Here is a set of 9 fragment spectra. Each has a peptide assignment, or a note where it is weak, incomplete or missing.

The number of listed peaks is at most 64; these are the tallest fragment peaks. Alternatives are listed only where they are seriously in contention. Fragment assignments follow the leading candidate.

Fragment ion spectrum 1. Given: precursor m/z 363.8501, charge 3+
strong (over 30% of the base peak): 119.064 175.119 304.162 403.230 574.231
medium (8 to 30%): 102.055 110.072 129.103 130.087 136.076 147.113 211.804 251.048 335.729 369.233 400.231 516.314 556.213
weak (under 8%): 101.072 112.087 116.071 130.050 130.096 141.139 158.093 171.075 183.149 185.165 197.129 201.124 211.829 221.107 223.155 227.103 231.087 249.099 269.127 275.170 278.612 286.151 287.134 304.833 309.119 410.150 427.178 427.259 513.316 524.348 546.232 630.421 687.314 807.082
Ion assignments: none made
Call: unassigned
Measured neutral mass: 1088.528 Da

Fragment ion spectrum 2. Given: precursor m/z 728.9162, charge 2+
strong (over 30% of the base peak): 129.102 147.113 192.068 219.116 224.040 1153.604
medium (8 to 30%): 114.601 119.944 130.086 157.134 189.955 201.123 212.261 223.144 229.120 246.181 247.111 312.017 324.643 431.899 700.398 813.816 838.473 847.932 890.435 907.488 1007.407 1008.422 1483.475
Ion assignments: none made
Call: unassigned
Measured neutral mass: 1455.818 Da

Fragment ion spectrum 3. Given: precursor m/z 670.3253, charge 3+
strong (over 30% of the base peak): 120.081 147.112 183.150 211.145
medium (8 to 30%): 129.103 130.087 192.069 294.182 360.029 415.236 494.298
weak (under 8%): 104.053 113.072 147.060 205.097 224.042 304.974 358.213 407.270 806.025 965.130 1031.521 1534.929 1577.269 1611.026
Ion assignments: none made
Call: none found
Measured neutral mass: 2007.954 Da

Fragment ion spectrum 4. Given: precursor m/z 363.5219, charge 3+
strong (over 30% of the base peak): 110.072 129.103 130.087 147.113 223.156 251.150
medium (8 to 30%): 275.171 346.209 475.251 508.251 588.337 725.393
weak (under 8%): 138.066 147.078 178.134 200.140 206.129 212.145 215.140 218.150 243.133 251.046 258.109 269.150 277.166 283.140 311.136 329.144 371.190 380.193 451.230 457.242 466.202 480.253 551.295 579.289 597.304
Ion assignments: none made
Call: unassigned
Measured neutral mass: 1087.544 Da

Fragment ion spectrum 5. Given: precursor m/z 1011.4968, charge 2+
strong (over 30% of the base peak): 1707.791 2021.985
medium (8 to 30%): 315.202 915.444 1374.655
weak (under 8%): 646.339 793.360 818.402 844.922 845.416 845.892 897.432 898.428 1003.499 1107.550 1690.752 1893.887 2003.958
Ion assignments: 315.20: y(3) | 1107.55: y(10) | 844.92: y(15)++ | 646.34: b(5) | 915.44: b(8) | 1374.66: b(12) | 1707.79: b(15) | 897.43: b(8)-H2O | 1690.75: b(15)-NH3 | 845.89: b(15)-NH3++ | 2021.99: p
Call: FADRRPGDIATC[+71.0371]FADPAK
Estimated probability: 90%
Protein match: UDP-glucose 4-epimerase (galE, P55180)
Measured neutral mass: 2020.979 Da

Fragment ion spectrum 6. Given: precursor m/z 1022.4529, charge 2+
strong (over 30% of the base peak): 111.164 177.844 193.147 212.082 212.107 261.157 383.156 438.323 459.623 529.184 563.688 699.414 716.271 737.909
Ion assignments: 261.16: y(3) | 383.16: b(4)
Call: [-17.0265]-QAAEVC[+71.0371]GGGGGGRPDM[+15.9949]AQAGGK
Estimated probability: 60%
Measured neutral mass: 2042.891 Da

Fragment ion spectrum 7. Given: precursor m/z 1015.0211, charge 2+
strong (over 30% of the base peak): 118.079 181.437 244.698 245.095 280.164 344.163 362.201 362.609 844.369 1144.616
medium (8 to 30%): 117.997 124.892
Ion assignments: 362.20: y(4) | 1144.62: y(11) | 245.10: b(2) | 344.16: b(3) | 280.16: b(3)-CH4SO
Call: M[+15.9949]PVLIAEDPLDC[+71.0371]VAIGTGK
Estimated probability: 60%
Measured neutral mass: 2028.028 Da

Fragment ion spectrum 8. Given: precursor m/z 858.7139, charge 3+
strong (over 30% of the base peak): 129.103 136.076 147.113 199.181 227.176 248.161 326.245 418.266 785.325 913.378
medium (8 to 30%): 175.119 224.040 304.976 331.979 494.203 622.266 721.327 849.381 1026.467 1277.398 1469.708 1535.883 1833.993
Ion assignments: 175.12: y(1) | 494.20: y(4) | 622.27: y(5) | 785.33: y(6) | 913.38: y(7) | 1026.47: y(8) | 227.18: b(2) | 326.25: b(3) | 721.33: y(6)-CH4SO | 849.38: y(7)-CH4SO | 199.18: a(2) | 136.08: imm Y
Call: ILVMNEDGTM[+15.9949]NENALQYQGM[+15.9949]DR
Estimated probability: 65%
Lower-ranked matches: ILVM[+15.9949]NEDGTMNENALQYQGM[+15.9949]DR, 25%
Protein match: Valine--tRNA ligase (valS, Q05873)
Measured neutral mass: 2573.120 Da

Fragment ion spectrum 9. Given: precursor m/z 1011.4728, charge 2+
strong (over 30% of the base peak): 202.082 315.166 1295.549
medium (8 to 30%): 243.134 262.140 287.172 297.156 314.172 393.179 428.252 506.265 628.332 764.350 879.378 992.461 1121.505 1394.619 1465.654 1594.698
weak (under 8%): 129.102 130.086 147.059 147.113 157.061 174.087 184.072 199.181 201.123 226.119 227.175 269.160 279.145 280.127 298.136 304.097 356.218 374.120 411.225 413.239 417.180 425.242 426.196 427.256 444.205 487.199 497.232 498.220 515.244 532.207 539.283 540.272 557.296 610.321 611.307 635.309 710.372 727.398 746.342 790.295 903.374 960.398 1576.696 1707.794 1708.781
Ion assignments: 147.11: y(1) | 262.14: y(2) | 393.18: y(3) | 506.27: y(4) | 635.31: y(5) | 764.35: y(6) | 879.38: y(7) | 992.46: y(8) | 1121.51: y(9) | 1295.55: y(10) | 1394.62: y(11) | 1465.65: y(12) | 1594.70: y(13) | 1707.79: y(14) | 202.08: b(2) | 315.17: b(3) | 428.25: b(4) | 557.30: b(5) | 628.33: b(6) | 727.40: b(7) | 129.10: y(1)-H2O | 130.09: y(1)-NH3 | 746.34: y(6)-H2O | 1576.70: y(13)-H2O | 184.07: b(2)-H2O | 297.16: b(3)-H2O | 411.23: b(4)-NH3 | 539.28: b(5)-H2O | 540.27: b(5)-NH3 | 610.32: b(6)-H2O | 611.31: b(6)-NH3 | 710.37: b(7)-NH3 | 174.09: a(2) | 287.17: a(3) | 199.18: internal LI-CO | 201.12: internal SL | 227.18: internal LI | 243.13: internal IE | 304.10: internal C[+71.0371]E | 314.17: internal IEA | 356.22: internal LIE | 374.12: internal DEE | 413.24: internal IEAV | 417.18: internal C[+71.0371]EL | 427.26: internal LIEA | 532.21: internal C[+71.0371]ELD
Call: NSLIEAVC[+71.0371]ELDEELMDK
Estimated probability: 90%
Protein match: Elongation factor G (fusA, P80868)
Measured neutral mass: 2020.931 Da

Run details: The biological source of the sample is Bacillus subtilis subsp. subtilis str. 168. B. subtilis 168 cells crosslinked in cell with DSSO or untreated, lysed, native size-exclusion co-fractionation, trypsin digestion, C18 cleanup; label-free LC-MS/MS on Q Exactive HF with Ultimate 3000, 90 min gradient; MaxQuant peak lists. The sample was digested using trypsin.